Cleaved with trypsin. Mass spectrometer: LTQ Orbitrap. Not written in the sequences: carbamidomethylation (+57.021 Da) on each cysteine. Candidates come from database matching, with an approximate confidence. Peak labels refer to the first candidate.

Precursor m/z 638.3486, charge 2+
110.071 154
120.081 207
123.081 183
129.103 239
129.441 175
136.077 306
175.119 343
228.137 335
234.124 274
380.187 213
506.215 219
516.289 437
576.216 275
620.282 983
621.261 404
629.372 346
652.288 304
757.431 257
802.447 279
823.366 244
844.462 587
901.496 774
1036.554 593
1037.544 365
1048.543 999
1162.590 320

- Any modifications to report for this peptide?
  No modifications to list.

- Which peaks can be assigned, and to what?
  175.119 = y1 +R | 516.289 = y4 +LNN | 629.372 = y5 +I | 757.431 = y6 +Q | 844.462 = y7 +S | 1048.543 = y9 +FG | 1162.590 = y10 +N | 228.137 = b2 +IN | 120.081 = Imm-F

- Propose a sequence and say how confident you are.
  INFGSQILNNR [0.99]

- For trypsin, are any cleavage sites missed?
  Missed cleavages: none.

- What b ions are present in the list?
  b2.

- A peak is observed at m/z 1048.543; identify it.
  The peak at m/z 1048.543 is the ion y9, which here means the last 9 residues (FGSQILNNR), charge 1+.

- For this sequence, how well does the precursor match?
  Calculation gives m/z 638.3438, hence an error of +7.5 ppm.